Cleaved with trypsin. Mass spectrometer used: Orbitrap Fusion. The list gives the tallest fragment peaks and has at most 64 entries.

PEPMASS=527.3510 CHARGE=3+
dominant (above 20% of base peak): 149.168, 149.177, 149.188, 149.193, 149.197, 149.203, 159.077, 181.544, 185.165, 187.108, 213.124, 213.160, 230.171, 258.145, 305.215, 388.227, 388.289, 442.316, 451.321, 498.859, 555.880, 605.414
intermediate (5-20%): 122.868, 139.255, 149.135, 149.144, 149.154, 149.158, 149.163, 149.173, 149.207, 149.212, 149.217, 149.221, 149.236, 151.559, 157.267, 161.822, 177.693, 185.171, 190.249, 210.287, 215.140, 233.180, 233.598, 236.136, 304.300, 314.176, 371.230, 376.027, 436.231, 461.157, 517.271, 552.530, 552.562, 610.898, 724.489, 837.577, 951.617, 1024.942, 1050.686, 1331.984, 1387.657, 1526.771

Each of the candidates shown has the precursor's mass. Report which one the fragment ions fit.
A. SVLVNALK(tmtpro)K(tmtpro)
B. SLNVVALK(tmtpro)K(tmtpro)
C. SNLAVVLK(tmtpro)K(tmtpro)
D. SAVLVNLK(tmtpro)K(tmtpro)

D

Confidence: 0.99
Peak identities: 159.077 (b2), 258.145 (b3), 305.215 (tag ion), 371.230 (b4), 442.316 (y2++), 451.321 (y1), 498.859 (y3++), 555.880 (y4++), 605.414 (y5++)